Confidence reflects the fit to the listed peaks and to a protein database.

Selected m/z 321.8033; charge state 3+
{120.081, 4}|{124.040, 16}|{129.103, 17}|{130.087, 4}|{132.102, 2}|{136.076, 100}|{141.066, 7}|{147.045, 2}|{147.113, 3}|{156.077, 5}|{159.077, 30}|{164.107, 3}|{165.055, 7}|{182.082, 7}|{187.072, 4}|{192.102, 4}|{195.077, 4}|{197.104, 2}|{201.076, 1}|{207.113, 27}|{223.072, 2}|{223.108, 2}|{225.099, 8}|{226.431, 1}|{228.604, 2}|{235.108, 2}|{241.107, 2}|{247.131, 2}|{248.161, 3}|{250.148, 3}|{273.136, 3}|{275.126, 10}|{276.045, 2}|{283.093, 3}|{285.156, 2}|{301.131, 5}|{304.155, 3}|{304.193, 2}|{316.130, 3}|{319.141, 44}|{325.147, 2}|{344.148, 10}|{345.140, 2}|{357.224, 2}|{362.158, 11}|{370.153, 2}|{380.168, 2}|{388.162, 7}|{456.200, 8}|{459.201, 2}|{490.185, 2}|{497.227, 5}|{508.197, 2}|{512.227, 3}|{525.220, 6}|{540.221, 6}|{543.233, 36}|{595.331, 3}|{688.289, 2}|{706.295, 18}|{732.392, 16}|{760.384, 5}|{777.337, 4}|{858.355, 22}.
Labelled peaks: 182.082 (y1 +Y), 319.141 (y2 +H), 456.200 (y3 +H), 228.604 (y3^2), 543.233 (y4 +S), 706.295 (y5 +Y), 777.337 (y6 +A), 187.072 (b2 +DA), 301.131 (y2-H2O), 525.220 (y4-H2O), 688.289 (y5-H2O), 380.168 (y6-H2O^2), 159.077 (a2), 316.130 (precursor-NH3^3), 197.104 (SH-CO internal), 207.113 (AY-CO internal), 225.099 (SH internal), 235.108 (AY internal), 247.131 (HH-CO internal), 275.126 (HH internal), 344.148 (SHH-H2O internal), 362.158 (SHH internal), 370.153 (YSH-H2O internal), 388.162 (YSH internal), 459.201 (AYSH internal), 136.076 (immonium Y)
Leading candidate: DAAYSHHY
Assignment confidence: 99%
Next best: none close
PTMs: none
Chemical formula: C43H54N12O14
Mass error: -0.2 ppm
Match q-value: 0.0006
Source protein: Protein mono-ADP-ribosyltransferase PARP12 (PARP12, Q9H0J9)
Taxon: Homo sapiens
Precursor neutral mass: 962.388 Da
Residues whose order the peaks leave open: D1-A2

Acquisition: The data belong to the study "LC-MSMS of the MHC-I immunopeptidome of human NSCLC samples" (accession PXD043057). Taxon: Homo sapiens. Sample conditions: material: lung tumor tissue; clinical group: non-small cell lung carcinoma; extract: MHC class I immunoprecipitation (W6/32), eluted peptides. These peptides were analyzed without prior protease digestion. For these measurements the instrument was orbitrap.